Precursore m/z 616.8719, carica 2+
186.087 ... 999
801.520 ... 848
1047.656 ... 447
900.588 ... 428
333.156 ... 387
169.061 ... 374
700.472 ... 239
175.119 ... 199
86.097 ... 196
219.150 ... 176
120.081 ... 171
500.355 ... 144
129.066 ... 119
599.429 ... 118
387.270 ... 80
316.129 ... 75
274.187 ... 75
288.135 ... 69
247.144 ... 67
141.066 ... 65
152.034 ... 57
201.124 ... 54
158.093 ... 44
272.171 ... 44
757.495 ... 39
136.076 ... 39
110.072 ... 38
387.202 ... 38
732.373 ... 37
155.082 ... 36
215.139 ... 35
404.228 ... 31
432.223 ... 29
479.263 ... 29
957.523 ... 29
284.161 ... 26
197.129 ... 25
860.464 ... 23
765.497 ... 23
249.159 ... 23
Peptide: GQFVTTVLLVR
Match probability: 0.99
Mods: none; Error: +0.3 ppm; Matched intensity: 87%; Protein: Conserved membrane protein (FRAAL5770, Q0RDR4); Precursor neutral mass: 1231.729 Da; Residues the ladder does not order: G1-Q2
Peak identities:
186.087 ... 999 [b2]
801.520 ... 848 [y7]
1047.656 ... 447 [y9]
900.588 ... 428 [y8]
333.156 ... 387 [b3]
169.061 ... 374 [b2-NH3]
700.472 ... 239 [y6]
175.119 ... 199 [y1]
86.097 ... 196 [L/I immonium]
219.150 ... 176 [internal FV-CO]
120.081 ... 171 [F immonium]
500.355 ... 144 [y4]
129.066 ... 119 [?]
599.429 ... 118 [y5]
387.270 ... 80 [y3]
316.129 ... 75 [b3-NH3]
274.187 ... 75 [y2]
288.135 ... 69 [?]
247.144 ... 67 [internal FV]
141.066 ... 65 [?]
152.034 ... 57 [?]
201.124 ... 54 [internal VT]
158.093 ... 44 [a2]
272.171 ... 44 [?]
757.495 ... 39 [?]
136.076 ... 39 [?]
110.072 ... 38 [?]
387.202 ... 38 [?]
732.373 ... 37 [?]
155.082 ... 36 [?]
215.139 ... 35 [?]
404.228 ... 31 [a4]
432.223 ... 29 [b4]
479.263 ... 29 [?]
957.523 ... 29 [?]
284.161 ... 26 [?]
197.129 ... 25 [?]
860.464 ... 23 [?]
765.497 ... 23 [?]
249.159 ... 23 [?]

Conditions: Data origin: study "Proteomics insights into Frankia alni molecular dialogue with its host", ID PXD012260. The sample was obtained from Frankia alni ACN14a. Conditions of this sample: strain: ACN14a. The enzyme used for digestion was trypsin. MS/MS acquired on Q Exactive.